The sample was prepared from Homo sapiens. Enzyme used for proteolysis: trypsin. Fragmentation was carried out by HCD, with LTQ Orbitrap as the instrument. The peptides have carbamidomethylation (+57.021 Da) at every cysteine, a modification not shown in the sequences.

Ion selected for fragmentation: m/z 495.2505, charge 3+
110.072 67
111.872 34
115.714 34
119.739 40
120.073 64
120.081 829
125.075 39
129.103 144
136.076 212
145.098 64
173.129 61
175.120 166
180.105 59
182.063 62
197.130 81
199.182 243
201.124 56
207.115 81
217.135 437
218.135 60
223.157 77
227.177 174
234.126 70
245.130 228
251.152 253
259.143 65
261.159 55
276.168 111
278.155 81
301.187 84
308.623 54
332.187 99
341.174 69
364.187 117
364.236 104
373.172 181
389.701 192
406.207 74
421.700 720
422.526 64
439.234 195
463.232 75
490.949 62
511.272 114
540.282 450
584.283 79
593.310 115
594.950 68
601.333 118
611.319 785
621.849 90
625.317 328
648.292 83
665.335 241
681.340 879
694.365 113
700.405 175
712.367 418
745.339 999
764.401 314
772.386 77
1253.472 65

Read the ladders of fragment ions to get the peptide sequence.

With m/z 495.2505 and charge 3+, the precursor has a neutral mass of 1482.730 Da.

y-ion series, C-terminus onward, starting at 19.018 (water plus a proton):
y1 175.120: +156.102 = R
y2 276.168: +101.048 = T
y3 439.234: +163.066 = Y
y4 540.282: +101.048 = T
y5 611.319: +71.037 = A
y6 712.367: +101.048 = T
Spacing between the final y ion and MH+: 771.37 = unidentified residues

b ions: N-terminus first, starting mass one proton (1.007):
b2 251.152: +250.145 = perhaps H + L/I (order unknown)
b3 364.236: +113.084 = L/I
b4 511.272: +147.036 = M(+15.99)
b5 625.317: +114.045 = N
b6 772.386: +147.069 = F

These steps get as far as <gap 250.145>LM[+15.9949]NFTATYTR, leaving the gaps open. Any L could be I.

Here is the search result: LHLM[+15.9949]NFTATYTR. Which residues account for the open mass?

250.145 Da is LH, whose residues add up to 250.143.
Calculated mass 1482.729 Da; observed 1482.730 Da.

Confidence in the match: 99%
Fragment ions:
110.072: Imm-H
120.081: Imm-F
136.076: Imm-Y
175.120: y1
223.157: a2
251.152: b2
259.143: y2-NH3
276.168: y2
364.236: b3
439.234: y3
511.272: b4
540.282: y4
593.310: y5-H2O
611.319: y5
625.317: b5
712.367: y6
772.386: b6